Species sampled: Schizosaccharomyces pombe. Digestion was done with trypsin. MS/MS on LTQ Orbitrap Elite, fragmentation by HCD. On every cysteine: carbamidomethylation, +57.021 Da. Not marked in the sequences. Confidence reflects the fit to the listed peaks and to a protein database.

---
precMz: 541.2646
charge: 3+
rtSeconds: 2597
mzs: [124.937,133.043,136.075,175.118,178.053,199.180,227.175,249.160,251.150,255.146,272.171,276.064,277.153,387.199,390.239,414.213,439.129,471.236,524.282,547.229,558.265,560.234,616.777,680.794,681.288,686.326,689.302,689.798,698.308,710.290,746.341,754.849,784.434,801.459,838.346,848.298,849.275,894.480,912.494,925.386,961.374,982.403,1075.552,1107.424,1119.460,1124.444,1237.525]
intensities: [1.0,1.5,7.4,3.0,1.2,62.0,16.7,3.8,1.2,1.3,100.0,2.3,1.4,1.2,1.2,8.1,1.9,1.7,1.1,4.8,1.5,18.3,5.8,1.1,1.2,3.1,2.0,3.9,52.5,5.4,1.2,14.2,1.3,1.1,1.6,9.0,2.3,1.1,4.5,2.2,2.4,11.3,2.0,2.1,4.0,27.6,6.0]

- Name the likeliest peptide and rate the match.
  1. LIYIHGSQYCDPR (0.99)

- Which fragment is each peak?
  133.043: immonium C(cam), 136.075: immonium Y, 175.118: y1, 199.180: a2, 227.175: b2, 249.160: int(IY-CO), 251.150: int(IH), 255.146: y2-NH3, 272.171: y2, 276.064: int(CD), 277.153: int(IY), 387.199: y3, 390.239: b3, 414.213: int(YIH), 439.129: int(YCD), 471.236: int(YIHG), 547.229: y4, 560.234: y9 2+, 616.777: y10 2+, 689.302: y11-H2O 2+, 689.798: y11-NH3 2+, 698.308: y11 2+, 710.290: y5, 746.341: y12-NH3 2+, 754.849: y12 2+, 784.434: b7, 838.346: y6, 894.480: b8-H2O, 912.494: b8, 925.386: y7, 982.403: y8, 1075.552: b9, 1119.460: y9

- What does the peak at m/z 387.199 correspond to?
  Peak at m/z 387.199, assigned y3: the last 3 residues (DPR), charge 1+.